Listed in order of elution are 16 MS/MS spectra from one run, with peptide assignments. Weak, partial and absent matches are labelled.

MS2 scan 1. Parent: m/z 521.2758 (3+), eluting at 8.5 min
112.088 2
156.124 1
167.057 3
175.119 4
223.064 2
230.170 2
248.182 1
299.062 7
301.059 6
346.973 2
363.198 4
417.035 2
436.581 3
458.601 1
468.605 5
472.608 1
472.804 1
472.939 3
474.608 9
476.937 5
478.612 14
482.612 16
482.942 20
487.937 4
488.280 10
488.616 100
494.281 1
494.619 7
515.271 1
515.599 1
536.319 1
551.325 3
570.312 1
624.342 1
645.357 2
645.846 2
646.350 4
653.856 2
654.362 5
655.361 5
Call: [TMT6plex]-K[TMT6plex]SSS[Phospho]RDSTR [doubtful]; alternatively [TMT6plex]-K[TMT6plex]S[Phospho]SSRDSTR [doubtful]; alternatively [TMT6plex]-K[TMT6plex]SS[Phospho]SRDSTR [doubtful]
Positional isomers that this scan does not fully resolve.
Species: Danio rerio
Labelled peaks (best match): 112.088 -> imm(R-NH3), 175.119 -> y1, 230.170 -> intact tag, 363.198 -> y3, 488.616 -> parent-H3PO4 3+, 515.271 -> parent-H2O 3+, 515.599 -> parent-NH3 3+, 551.325 -> b6-H3PO4 2+, 645.357 -> b8-H3PO4 2+

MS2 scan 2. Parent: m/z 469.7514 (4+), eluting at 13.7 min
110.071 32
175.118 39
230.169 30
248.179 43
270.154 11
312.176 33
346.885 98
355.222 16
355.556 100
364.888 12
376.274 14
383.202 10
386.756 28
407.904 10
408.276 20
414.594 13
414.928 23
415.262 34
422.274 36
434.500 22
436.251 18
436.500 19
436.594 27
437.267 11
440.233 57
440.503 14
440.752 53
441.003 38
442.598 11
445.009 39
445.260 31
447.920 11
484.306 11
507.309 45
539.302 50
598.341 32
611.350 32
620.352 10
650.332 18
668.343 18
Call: [TMT6plex]-K[TMT6plex]GQATS[Phospho]PEVQHR [fairly confident]; alternatively [TMT6plex]-K[TMT6plex]GQAT[Phospho]SPEVQHR [doubtful]
Positional isomers that this scan does not fully resolve.
Mass error: -0.2 ppm | Matched intensity: 36% | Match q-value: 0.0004 | Species: Danio rerio | Order not fixed by the main ion series: K1-Q3, T5-S6
Labelled peaks (best match): 110.071 -> imm(H), 175.118 -> y1, 230.169 -> intact tag, 270.154 -> y4 2+, 312.176 -> y2, 383.202 -> y6 2+, 386.756 -> b3 2+, 422.274 -> b4 2+, 440.233 -> y3, 507.309 -> b6-H3PO4 2+, 539.302 -> y4, 620.352 -> b8-H3PO4 2+, 650.332 -> y5-H2O, 668.343 -> y5

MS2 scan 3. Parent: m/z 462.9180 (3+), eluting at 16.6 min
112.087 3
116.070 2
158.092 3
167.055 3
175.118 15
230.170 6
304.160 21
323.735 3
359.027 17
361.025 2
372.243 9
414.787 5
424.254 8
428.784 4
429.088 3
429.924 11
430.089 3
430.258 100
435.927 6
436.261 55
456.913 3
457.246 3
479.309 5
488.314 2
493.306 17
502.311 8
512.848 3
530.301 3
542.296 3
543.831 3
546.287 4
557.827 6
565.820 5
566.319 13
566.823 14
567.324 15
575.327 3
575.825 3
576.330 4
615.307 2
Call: [TMT6plex]-SK[TMT6plex]S[Phospho]IEER [tentative]; alternatively [TMT6plex]-SK[TMT6plex]S[Phospho]LEER [tentative]; alternatively [TMT6plex]-S[Phospho]K[TMT6plex]SIEER [doubtful]
Labelled peaks (best match): 112.087 -> imm(R-NH3), 158.092 -> y1-NH3, 175.118 -> y1, 230.170 -> intact tag, 304.160 -> y2, 372.243 -> b3-H3PO4 2+, 428.784 -> b4-H3PO4 2+, 430.258 -> parent-H3PO4 3+, 456.913 -> parent-H2O 3+, 457.246 -> parent-NH3 3+, 493.306 -> b5-H3PO4 2+, 542.296 -> b5 2+, 546.287 -> y4, 557.827 -> b6-H3PO4 2+, 615.307 -> y5-H3PO4

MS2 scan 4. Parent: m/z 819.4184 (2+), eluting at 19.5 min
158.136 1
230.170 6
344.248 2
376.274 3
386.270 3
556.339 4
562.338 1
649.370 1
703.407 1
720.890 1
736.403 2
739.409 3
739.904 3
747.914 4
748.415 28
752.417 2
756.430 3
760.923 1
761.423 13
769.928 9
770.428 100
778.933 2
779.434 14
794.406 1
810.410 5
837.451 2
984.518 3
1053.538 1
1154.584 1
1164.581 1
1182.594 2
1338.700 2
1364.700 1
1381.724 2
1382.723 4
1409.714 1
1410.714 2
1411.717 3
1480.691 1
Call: [TMT6plex]-RTS[Phospho]FTSSGEK[TMT6plex] [fairly confident]; alternatively [TMT6plex]-RT[Phospho]SFTSSGEK[TMT6plex] [doubtful]
Positional isomers that this scan does not fully resolve.
Mass error: -0.3 ppm | Matched intensity: 57% | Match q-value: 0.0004 | Species: Danio rerio | Order not fixed by the main ion series: T2-S3, G8-E9
Labelled peaks (best match): 230.170 -> intact tag, 376.274 -> y1, 386.270 -> b1, 556.339 -> b3-H3PO4, 562.338 -> y3, 649.370 -> y4, 703.407 -> b4-H3PO4, 736.403 -> y5, 770.428 -> parent-H3PO4 2+, 810.410 -> parent-H2O 2+, 837.451 -> y6, 984.518 -> y7, 1053.538 -> y8-H3PO4, 1154.584 -> y9-H3PO4, 1164.581 -> b9-H3PO4

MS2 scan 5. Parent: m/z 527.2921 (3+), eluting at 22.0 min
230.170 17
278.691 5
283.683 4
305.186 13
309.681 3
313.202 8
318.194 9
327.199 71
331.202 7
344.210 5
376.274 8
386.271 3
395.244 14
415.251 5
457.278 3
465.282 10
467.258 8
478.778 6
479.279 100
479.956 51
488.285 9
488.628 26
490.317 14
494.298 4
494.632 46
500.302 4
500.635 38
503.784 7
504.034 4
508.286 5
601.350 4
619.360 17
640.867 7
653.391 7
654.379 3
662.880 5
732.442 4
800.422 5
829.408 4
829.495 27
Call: [TMT6plex]-RPTS[Phospho]PLENK[TMT6plex] [leaning]; alternatively [TMT6plex]-RPT[Phospho]SPLENK[TMT6plex] [doubtful]
Positional isomers that this scan does not fully resolve.
Species: Danio rerio
Labelled peaks (best match): 230.170 -> intact tag, 283.683 -> b3-H2O 2+, 327.199 -> b4-H3PO4 2+, 376.274 -> y1, 386.271 -> b1, 415.251 -> y5 2+, 490.317 -> y2, 494.632 -> parent-H3PO4 3+, 601.350 -> y3-H2O, 619.360 -> y3, 653.391 -> b4-H3PO4, 732.442 -> y4, 829.495 -> y5

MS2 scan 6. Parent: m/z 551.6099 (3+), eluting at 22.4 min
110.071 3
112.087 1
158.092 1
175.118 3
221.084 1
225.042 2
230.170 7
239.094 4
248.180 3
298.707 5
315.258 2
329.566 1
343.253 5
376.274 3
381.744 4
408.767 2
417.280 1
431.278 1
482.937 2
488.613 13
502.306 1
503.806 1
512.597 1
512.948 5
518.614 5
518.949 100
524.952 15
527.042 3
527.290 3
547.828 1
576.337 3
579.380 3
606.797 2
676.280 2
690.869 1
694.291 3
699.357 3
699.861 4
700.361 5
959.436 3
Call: [TMT6plex]-IPRPS[Phospho]VSQGC[Carbamidomethyl]SR [leaning]; alternatively [TMT6plex]-IPRPSVSQGC[Carbamidomethyl]S[Phospho]R [doubtful]
Positional isomers that this scan does not fully resolve.
Labelled peaks (best match): 112.087 -> imm(R-NH3), 158.092 -> y1-NH3, 175.118 -> y1, 230.170 -> intact tag, 298.707 -> b3 2+, 315.258 -> a1, 343.253 -> b1, 381.744 -> b5-H3PO4 2+, 431.278 -> b6-H3PO4 2+, 518.949 -> parent-H3PO4 3+, 579.380 -> b3-NH3, 606.797 -> y11-H3PO4 2+, 676.280 -> y6-H2O, 690.869 -> b11-H3PO4 2+, 694.291 -> y6, 959.436 -> y9-H3PO4

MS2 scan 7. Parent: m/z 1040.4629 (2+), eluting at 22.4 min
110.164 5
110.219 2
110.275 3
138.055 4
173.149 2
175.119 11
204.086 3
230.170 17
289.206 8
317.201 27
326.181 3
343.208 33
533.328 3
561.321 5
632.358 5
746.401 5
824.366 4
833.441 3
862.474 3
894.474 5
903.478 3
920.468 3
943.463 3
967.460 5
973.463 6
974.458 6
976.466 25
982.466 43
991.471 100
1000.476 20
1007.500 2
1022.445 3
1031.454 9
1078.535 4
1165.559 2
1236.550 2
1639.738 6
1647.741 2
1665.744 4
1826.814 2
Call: [TMT6plex]-SPFANSSSASSSGSSS[Phospho]PAR [leaning]; alternatively [TMT6plex]-SPFANSSSASSSGS[Phospho]SSPAR [doubtful]; alternatively [TMT6plex]-SPFANSSSASSS[Phospho]GSSSPAR [doubtful]; alternatively [TMT6plex]-SPFANSSSASS[Phospho]SGSSSPAR [doubtful]
Positional isomers that this scan does not fully resolve.
Species: Danio rerio
Labelled peaks (best match): 175.119 -> y1, 230.170 -> intact tag, 289.206 -> a1, 317.201 -> b1, 326.181 -> y3-NH3, 343.208 -> y3, 533.328 -> a3, 561.321 -> b3, 632.358 -> b4, 746.401 -> b5, 833.441 -> b6, 920.468 -> b7, 991.471 -> parent-H3PO4 2+, 1007.500 -> b8, 1031.454 -> parent-H2O 2+, 1078.535 -> b9, 1165.559 -> b10, 1236.550 -> y14-H3PO4, 1639.738 -> b16-H3PO4, 1665.744 -> y18-H3PO4

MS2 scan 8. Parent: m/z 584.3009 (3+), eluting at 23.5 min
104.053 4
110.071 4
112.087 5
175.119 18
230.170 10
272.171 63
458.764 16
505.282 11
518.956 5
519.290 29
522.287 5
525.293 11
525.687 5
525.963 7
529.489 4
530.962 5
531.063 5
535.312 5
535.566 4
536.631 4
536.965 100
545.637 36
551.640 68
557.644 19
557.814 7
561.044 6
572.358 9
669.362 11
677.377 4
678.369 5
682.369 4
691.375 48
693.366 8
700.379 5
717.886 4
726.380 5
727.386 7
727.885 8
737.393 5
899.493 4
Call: [TMT6plex]-GATIMGRPTPTS[Phospho]PR [fairly confident]
Mass error: +0.5 ppm | Matched intensity: 44% | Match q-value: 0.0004 | Species: Danio rerio | Order not fixed by the main ion series: G1-I4, M5-R7, P8-T9, P10-S12
Labelled peaks: 104.053 -> imm(M), 112.087 -> imm(R-NH3), 175.119 -> y1, 230.170 -> intact tag, 272.171 -> y2, 458.764 -> b7 2+, 551.640 -> parent-H3PO4 3+, 557.814 -> b9 2+, 572.358 -> b4, 691.375 -> b12-H3PO4 2+, 737.393 -> y7-H3PO4, 899.493 -> b7-NH3

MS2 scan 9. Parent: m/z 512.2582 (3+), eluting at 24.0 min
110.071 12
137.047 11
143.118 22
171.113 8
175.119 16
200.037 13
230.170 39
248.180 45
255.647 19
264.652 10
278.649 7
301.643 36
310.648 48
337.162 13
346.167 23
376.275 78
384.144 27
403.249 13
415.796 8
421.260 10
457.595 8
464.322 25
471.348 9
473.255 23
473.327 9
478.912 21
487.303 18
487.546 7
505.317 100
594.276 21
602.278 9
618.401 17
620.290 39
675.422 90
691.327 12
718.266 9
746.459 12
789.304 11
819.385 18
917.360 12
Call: [TMT6plex]-SS[Phospho]SM[Oxidation]AAGLEK[TMT6plex] [tentative]; alternatively [TMT6plex]-SSS[Phospho]M[Oxidation]AAGLEK[TMT6plex] [doubtful]; alternatively [TMT6plex]-S[Phospho]SSM[Oxidation]AAGLEK[TMT6plex] [doubtful]
Positional isomers that this scan does not fully resolve.
Species: Danio rerio
Labelled peaks (best match): 143.118 -> int GL-CO, 171.113 -> int GL, 230.170 -> intact tag, 376.275 -> y1, 473.255 -> b3-H3PO4, 487.303 -> y2-H2O, 505.317 -> y2, 618.401 -> y3, 620.290 -> b4-H3PO4, 675.422 -> y4, 691.327 -> b5-H3PO4, 718.266 -> b4, 746.459 -> y5, 789.304 -> b5, 819.385 -> b7-H3PO4, 917.360 -> b7

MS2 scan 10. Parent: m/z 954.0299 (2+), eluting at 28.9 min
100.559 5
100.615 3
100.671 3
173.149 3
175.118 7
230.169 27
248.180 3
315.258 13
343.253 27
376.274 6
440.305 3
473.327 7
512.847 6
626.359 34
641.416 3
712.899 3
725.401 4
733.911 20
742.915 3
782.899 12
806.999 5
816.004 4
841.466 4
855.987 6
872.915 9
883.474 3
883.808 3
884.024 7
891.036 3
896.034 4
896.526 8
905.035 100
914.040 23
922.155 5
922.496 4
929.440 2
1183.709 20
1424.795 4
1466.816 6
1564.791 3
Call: [TMT6plex]-LPPPQRPVS[Phospho]PPVASR [fairly confident]
Mass error: +3.1 ppm | Matched intensity: 65% | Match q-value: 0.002 | Species: Danio rerio | Order not fixed by the main ion series: P3-S9, P10-S14
Labelled peaks: 175.118 -> y1, 230.169 -> intact tag, 315.258 -> a1, 343.253 -> b1, 440.305 -> b2, 626.359 -> y6, 733.911 -> y14-H3PO4 2+, 782.899 -> y14 2+, 905.035 -> parent-H3PO4 2+, 1183.709 -> b9-H3PO4, 1466.816 -> y14-H3PO4, 1564.791 -> y14

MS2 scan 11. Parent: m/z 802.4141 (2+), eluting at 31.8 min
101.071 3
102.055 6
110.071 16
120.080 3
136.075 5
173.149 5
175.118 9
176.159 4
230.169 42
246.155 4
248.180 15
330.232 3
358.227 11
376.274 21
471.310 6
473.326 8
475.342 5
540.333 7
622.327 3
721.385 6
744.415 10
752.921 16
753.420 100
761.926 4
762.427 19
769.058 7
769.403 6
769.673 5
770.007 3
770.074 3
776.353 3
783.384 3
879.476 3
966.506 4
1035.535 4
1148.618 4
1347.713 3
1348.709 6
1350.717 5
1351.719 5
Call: [TMT6plex]-QLS[Phospho]SGMSEVK[TMT6plex] [confident]
Mass error: +2.6 ppm | Matched intensity: 56% | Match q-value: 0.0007 | Species: Danio rerio | Order not fixed by the main ion series: G5-E8
Labelled peaks: 101.071 -> imm(Q), 102.055 -> imm(E), 230.169 -> intact tag, 330.232 -> a1, 358.227 -> b1, 376.274 -> y1, 471.310 -> b2, 475.342 -> y2, 540.333 -> b3-H3PO4, 753.420 -> parent-H3PO4 2+, 879.476 -> y6, 966.506 -> y7, 1035.535 -> y8-H3PO4, 1148.618 -> y9-H3PO4

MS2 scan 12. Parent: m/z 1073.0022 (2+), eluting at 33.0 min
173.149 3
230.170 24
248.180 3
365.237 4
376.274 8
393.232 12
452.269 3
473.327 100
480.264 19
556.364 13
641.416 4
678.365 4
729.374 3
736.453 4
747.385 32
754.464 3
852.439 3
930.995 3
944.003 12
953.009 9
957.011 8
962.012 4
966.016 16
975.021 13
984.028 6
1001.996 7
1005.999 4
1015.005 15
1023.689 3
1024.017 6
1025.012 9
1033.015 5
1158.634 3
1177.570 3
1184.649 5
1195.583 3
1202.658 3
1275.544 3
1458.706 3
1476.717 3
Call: [TMT6plex]-YSPTS[Phospho]PTYSPTT[Phospho]PK[TMT6plex] [fairly confident]
Mass error: +0.6 ppm | Matched intensity: 62% | Species: Danio rerio | Order not fixed by the main ion series: P3-T4, S5-S9, P10-T12
Labelled peaks: 230.170 -> intact tag, 365.237 -> a1, 376.274 -> y1, 393.232 -> b1, 452.269 -> a2, 473.327 -> y2, 480.264 -> b2, 556.364 -> y3-H3PO4, 678.365 -> b4, 747.385 -> b5-H3PO4, 754.464 -> y5-H3PO4, 852.439 -> y5, 1024.017 -> parent-H3PO4 2+, 1195.583 -> b9-H3PO4, 1202.658 -> y9-H3PO4, 1275.544 -> b9-H2O

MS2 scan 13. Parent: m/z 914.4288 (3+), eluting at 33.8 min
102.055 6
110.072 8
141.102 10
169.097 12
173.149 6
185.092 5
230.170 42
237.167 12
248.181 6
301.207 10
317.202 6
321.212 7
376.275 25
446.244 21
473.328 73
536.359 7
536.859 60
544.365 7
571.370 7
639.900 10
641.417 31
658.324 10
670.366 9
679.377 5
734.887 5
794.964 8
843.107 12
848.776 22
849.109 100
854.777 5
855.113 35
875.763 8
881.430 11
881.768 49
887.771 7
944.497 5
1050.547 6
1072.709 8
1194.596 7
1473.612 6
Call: [TMT6plex]-SEPDS[Phospho]DDFYHS[Phospho]PK[TMT6plex]LEK[TMT6plex] [confident]
Mass error: +0.1 ppm | Matched intensity: 38% | Species: Danio rerio | Order not fixed by the main ion series: P3-D4, S5-S11, P12-E15
Labelled peaks: 102.055 -> imm(E), 110.072 -> imm(H), 230.170 -> intact tag, 317.202 -> b1, 376.275 -> y1, 446.244 -> b2, 536.859 -> y5 2+, 571.370 -> y6-H3PO4 2+, 639.900 -> y7-H3PO4 2+, 658.324 -> b4, 794.964 -> y9-H3PO4 2+, 881.768 -> parent-H3PO4 3+, 1072.709 -> y5

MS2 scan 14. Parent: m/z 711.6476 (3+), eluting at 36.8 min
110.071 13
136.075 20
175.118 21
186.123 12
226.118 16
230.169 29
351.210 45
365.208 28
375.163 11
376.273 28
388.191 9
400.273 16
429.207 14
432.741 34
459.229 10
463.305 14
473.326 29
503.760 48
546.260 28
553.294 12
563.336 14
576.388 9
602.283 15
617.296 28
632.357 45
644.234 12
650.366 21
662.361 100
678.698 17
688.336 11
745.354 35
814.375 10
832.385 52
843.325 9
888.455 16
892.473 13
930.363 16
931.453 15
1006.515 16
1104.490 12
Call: [TMT6plex]-GLYS[Phospho]PYNVSGAASASGS[Phospho]R [tentative]; alternatively [TMT6plex]-GLYS[Phospho]PYNVSGAASAS[Phospho]GSR [tentative]
Positional isomers that this scan does not fully resolve.
Species: Danio rerio
Labelled peaks (best match): 136.075 -> imm(Y), 175.118 -> y1, 230.169 -> intact tag, 375.163 -> int PYN, 388.191 -> y4-H3PO4, 400.273 -> b2, 459.229 -> y5-H3PO4, 546.260 -> y6-H3PO4, 563.336 -> b3, 617.296 -> y7-H3PO4, 632.357 -> b4-H3PO4, 644.234 -> y6, 688.336 -> y8-H3PO4, 745.354 -> y9-H3PO4, 832.385 -> y10-H3PO4, 843.325 -> y9, 892.473 -> b6-H3PO4, 930.363 -> y10, 931.453 -> y11-H3PO4, 1006.515 -> b7-H3PO4, 1104.490 -> b7

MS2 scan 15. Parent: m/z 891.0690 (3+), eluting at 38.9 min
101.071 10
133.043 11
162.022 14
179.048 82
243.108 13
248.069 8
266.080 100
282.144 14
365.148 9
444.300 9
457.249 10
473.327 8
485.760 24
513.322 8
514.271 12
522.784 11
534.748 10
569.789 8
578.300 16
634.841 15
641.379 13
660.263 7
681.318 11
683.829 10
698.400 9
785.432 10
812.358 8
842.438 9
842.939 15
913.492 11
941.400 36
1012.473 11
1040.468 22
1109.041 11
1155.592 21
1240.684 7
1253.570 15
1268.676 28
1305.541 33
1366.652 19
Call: [TMT6plex]-TLS[Phospho]QGSQGGQLPPSPSNTMEVSC[Carbamidomethyl] [leaning]; alternatively [TMT6plex]-TLSQGS[Phospho]QGGQLPPSPSNTMEVSC[Carbamidomethyl] [doubtful]
Positional isomers that this scan does not fully resolve.
Species: Danio rerio
Labelled peaks (best match): 101.071 -> imm(Q), 133.043 -> imm(C(cam)), 179.048 -> y1, 243.108 -> int QGG, 248.069 -> y2-H2O, 266.080 -> y2, 282.144 -> int PPS, 365.148 -> y3, 444.300 -> b2, 513.322 -> b3-H3PO4, 641.379 -> b4-H3PO4, 660.263 -> int PSNTME, 698.400 -> b5-H3PO4, 785.432 -> b6-H3PO4, 913.492 -> b7-H3PO4, 1155.592 -> b10-H3PO4, 1253.570 -> b10, 1268.676 -> b11-H3PO4, 1305.541 -> y12, 1366.652 -> b11

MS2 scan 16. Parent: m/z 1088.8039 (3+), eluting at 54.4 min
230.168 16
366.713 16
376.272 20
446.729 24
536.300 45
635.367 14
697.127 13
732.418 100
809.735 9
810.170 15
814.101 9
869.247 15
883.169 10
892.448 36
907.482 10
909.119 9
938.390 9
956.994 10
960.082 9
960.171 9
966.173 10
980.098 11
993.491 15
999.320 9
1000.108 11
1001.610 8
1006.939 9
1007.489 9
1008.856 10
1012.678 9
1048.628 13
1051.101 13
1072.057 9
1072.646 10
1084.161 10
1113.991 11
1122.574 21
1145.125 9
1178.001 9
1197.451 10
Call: [Acetyl]-ADS[Phospho]S[Phospho]DDDITDRPPLLETDLTC[Carbamidomethyl]PVC[Carbamidomethyl]K[TMT6plex] [fairly confident]
Mass error: +1.3 ppm | Matched intensity: 54% | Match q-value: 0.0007 | Species: Danio rerio | Order not fixed by the main ion series: D2-I8, T9-L19
Labelled peaks: 230.168 -> intact tag, 366.713 -> y4 2+, 376.272 -> y1, 446.729 -> y5 2+, 536.300 -> y2, 635.367 -> y3, 732.418 -> y4, 810.170 -> b7-H3PO4, 892.448 -> y5, 993.491 -> y6, 1051.101 -> y24 3+, 1122.574 -> y17 2+

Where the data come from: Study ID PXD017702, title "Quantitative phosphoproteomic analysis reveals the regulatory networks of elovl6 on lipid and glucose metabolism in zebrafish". The biological material was derived from Danio rerio. Sample conditions: material: liver; extract: IMAC phosphopeptide enrichment; tmt mix: wild type and elovl6 knockout livers. Digestion was done with trypsin. The peptide ions were fragmented by HCD; the mass spectrometer was Q Exactive Plus.